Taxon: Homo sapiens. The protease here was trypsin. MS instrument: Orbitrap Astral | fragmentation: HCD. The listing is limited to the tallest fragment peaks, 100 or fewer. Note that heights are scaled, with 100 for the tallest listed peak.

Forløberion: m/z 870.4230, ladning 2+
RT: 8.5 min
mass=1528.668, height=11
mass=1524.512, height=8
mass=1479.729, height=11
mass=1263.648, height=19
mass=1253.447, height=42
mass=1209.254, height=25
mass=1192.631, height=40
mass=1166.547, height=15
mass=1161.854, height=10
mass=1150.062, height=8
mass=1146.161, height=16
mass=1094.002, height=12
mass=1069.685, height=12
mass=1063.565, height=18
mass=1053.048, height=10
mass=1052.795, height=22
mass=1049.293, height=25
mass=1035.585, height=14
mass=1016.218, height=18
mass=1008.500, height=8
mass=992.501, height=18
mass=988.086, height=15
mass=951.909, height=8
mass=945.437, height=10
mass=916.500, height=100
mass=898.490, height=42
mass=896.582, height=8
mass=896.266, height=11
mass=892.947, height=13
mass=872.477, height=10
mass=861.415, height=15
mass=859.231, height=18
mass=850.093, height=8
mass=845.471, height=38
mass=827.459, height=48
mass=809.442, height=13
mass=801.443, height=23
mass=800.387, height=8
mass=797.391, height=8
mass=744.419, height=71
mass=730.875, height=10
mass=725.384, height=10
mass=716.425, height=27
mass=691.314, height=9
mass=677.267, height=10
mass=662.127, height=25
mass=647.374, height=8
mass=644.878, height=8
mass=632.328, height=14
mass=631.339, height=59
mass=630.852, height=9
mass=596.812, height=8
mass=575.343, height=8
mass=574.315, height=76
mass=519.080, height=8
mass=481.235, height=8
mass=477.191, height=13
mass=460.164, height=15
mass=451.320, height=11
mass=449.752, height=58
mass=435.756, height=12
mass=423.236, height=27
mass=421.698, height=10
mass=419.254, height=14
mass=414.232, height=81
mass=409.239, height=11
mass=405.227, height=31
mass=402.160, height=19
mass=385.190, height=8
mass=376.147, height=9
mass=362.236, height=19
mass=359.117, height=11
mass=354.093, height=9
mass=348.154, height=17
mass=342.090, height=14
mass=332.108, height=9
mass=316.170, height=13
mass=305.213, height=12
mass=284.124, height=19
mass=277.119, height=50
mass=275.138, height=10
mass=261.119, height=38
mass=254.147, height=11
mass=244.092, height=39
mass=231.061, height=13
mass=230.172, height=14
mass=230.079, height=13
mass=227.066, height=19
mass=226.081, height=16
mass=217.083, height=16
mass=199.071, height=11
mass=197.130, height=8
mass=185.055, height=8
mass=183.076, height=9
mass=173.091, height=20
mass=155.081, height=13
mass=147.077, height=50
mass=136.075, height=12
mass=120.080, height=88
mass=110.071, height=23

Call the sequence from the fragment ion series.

The uncharged mass of the precursor at m/z 870.4230 (2+) is 1738.831 Da.

y-ion ladder, read starting at the C-terminus, from H2O plus a proton (19.018):
y1 147.077: +128.059 = Q
y2 261.119: +114.042 = N
y3 376.147: +115.028 = D
y4 477.191: +101.044 = T
y6 677.267: +200.076 = a gap consistent with A + E
Final y -> MH+: 1062.57 = an unassigned stretch

With a proton (1.007) as the starting point, the b ladder from the N-terminus reads:
b1 362.236: +361.229 = G with the terminal +304.21
b3 574.315: +212.079 = a gap consistent with D + P
b4 631.339: +57.024 = G
b5 744.419: +113.080 = L/I
b6 845.471: +101.052 = T
b7 916.500: +71.029 = A
b8 1063.565: +147.065 = F
b10 1263.648: +200.083 = a gap consistent with A + E
b12 1479.729: +216.081 = a gap consistent with D + T, or E + S
Delta (MH+ - H2O - last b): 242.10 = a gap consistent with N + Q

Result: (+304.21)-G[212.079 Da]GLTAF[200.083 Da]TDNQ, incomplete where a mass is shown. Any L could be I.

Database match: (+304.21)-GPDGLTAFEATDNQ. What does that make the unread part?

Gap 212.079 -> PD (212.080)
Gap 200.083 -> EA (200.080)
Calculated mass 1738.833 Da; observed 1738.831 Da.

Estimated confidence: very high
Assigned peaks: 120.080: imm F, 147.077: y1, 155.081: internal TA-H2O, 173.091: internal TA, 199.071: internal TD-H2O, 217.083: internal TD, 230.079: internal DN, 244.092: y2-NH3, 261.119: y2, 277.119: internal FE, 305.213: cleaved tag, 348.154: internal AFE, 359.117: y3-NH3, 362.236: b1, 376.147: y3, 402.160: internal ATDN, 460.164: y4-NH3, 477.191: y4, 574.315: b3, 631.339: b4, 677.267: y6, 716.425: a5, 744.419: b5, 827.459: b6-H2O, 845.471: b6, 861.415: p-H2O++, 898.490: b7-H2O, 916.500: b7, 1035.585: a8, 1063.565: b8, 1166.547: y11, 1192.631: b9, 1263.648: b10, 1479.729: b12